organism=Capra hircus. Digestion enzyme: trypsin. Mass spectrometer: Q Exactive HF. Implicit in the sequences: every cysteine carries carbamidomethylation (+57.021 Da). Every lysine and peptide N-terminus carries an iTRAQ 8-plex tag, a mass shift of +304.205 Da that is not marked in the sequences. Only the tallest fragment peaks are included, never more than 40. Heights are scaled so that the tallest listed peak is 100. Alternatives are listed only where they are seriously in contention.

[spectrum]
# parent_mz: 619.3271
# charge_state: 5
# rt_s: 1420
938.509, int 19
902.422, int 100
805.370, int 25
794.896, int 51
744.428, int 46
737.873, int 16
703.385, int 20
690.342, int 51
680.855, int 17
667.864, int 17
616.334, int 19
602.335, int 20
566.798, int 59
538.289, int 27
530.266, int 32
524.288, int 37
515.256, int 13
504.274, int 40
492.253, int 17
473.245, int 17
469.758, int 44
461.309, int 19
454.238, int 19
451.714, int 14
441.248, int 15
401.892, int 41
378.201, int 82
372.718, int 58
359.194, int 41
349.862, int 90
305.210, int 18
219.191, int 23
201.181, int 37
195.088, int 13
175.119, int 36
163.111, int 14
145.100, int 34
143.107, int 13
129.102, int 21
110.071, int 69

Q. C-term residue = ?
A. It is arginine (R).

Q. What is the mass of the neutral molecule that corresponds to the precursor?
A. The calculation (m/z − 1.00728) × 5 returns 3091.599 Da.

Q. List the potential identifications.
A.
1. RAPDHGHGVEGGNVAKPDADVTER (99%)

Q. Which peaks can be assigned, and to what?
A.
175.119,y1
504.274,y4
690.342,y6
805.370,y7
902.422,y8
451.714,y8^2
667.864,y9^2
703.385,y10^2
461.309,b1
744.428,b4
372.718,b4^2
441.248,b5^2
938.509,b6
469.758,b6^2
538.289,b7^2
359.194,b7^3
566.798,b8^2
378.201,b8^3
616.334,b9^2
680.855,b10^2
454.238,b10^3
473.245,b11^3
737.873,b12^2
492.253,b12^3
794.896,b13^2
530.266,b13^3
195.088,HG internal
110.071,H immonium
305.210,tag ion

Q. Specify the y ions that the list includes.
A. y1, y4, y6, y7, y8, y9 and y10.